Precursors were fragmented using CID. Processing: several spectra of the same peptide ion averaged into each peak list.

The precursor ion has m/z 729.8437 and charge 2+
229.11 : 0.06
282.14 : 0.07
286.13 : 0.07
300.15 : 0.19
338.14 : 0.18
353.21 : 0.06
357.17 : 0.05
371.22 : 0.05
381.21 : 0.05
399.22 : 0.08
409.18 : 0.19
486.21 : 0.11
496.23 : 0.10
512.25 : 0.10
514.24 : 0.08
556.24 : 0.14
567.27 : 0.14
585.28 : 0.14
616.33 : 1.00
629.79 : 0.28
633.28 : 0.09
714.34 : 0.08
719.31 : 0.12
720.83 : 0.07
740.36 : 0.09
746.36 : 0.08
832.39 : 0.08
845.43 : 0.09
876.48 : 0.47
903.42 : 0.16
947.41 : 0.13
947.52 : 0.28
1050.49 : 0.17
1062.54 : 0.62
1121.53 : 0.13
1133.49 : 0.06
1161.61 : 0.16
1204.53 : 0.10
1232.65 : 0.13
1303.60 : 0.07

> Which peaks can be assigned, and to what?
b3 = 338.14 | b4 = 409.18 | y4 = 512.25 | b5 = 556.24 | y10²⁺ = 629.79 | b6 = 719.31 | p-H2O²⁺ = 720.83 | y6 = 740.36 | b7 = 832.39 | y7 = 903.42 | b8 = 947.41 | y8 = 1050.49 | y9 = 1121.53 | b9 = 1133.49 | b10 = 1204.53 | b11 = 1303.60

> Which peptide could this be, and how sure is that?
{"AEHAFYLDWAVH": "very high"}

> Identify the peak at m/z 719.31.
The peak at m/z 719.31 belongs to b6, i.e. the first 6 residues (AEHAFY), charge 1+.

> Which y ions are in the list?
y4, y6, y7, y8, y9 and y10.

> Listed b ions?
b3, b4, b5, b6, b7, b8, b9, b10 and b11.